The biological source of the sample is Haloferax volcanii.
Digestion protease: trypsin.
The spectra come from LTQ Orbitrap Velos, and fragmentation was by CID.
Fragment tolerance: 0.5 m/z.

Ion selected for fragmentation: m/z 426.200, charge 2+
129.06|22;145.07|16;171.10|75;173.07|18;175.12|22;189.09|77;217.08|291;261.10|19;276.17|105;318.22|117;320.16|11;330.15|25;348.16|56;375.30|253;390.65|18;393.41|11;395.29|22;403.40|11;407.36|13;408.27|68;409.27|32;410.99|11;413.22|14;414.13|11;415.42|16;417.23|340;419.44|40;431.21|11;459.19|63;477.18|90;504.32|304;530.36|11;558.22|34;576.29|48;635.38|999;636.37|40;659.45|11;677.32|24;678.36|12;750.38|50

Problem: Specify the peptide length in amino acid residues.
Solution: 7 amino acid residues.

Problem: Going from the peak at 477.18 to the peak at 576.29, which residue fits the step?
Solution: That is a gap of 99.11, so it matches valine (V) (residue mass 99.07).

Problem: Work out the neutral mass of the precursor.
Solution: 850.385 Da, the result of (m/z minus 1.00728) times 2.

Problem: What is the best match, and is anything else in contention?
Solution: TDMEVTR
Reliability: high

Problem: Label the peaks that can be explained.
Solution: 635.38 y5 | 417.23 p-H2O++ | 504.32 y4 | 217.08 b2 | 375.30 y3 | 318.22 y5++ | 276.17 y2 | 477.18 b4 | 189.09 a2 | 459.19 b4-H2O | 348.16 b3 | 750.38 y6 | 576.29 b5 | 636.37 y5 13C | 558.22 b5-H2O | 330.15 b3-H2O | 677.32 b6 | 175.12 y1 | 678.36 b6 13C

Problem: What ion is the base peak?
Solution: The peak at m/z 635.38 comes from y5, that is, the last 5 residues (MEVTR), charge 1+.

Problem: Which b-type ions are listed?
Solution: b2, b3, b4, b5 and b6.

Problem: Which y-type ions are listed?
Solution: y1, y2, y3, y4, y5 and y6.